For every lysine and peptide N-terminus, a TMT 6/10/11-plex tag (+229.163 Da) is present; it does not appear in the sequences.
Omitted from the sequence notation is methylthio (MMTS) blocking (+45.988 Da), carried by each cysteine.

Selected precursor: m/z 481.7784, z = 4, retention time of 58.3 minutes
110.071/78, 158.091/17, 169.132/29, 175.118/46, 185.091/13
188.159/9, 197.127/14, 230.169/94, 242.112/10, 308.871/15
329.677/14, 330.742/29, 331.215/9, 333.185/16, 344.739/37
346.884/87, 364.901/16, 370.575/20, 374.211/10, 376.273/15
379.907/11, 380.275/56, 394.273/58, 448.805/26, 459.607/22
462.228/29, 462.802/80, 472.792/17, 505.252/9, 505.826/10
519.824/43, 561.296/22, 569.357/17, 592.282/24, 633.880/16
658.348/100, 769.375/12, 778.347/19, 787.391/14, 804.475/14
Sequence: TKVHNVEPVESAR
Match probability: 99%
Alternative assignments: -
PTMs: only the fixed ones | Calculated mass: 1923.0944 Da | Error: -5.1 ppm | Explained intensity: 73% | Bond coverage: 11 of 12 | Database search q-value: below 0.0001 | Protein's organism: Rattus norvegicus
Labelled peaks: y6 658.348 | cleaved tag 230.169 | b5+++ 346.884 | b4++ 462.802 | immonium H 110.071 | b3++ 394.273 | y1 175.118 | b5++ 519.824 | b2++ 344.739 | internal-PV-CO 169.132 | y4 462.228 | y5 561.296 | y1-NH3 158.091 | b6++ 569.357 | b7++ 633.880 | y3 333.185 | b4+++ 308.871 | internal-PV 197.127 | y7 787.391 | y6++ 329.677 | y7-H2O 769.375 | b6+++ 379.907 | b1 331.215

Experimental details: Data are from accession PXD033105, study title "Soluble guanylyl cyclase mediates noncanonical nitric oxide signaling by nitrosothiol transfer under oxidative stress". Species in the dataset: Mus musculus and Rattus norvegicus. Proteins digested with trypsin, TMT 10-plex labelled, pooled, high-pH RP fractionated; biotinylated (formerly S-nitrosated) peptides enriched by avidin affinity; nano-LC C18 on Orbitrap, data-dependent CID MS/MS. The protease used was trypsin. Measurements were performed with Q Exactive HF as the instrument.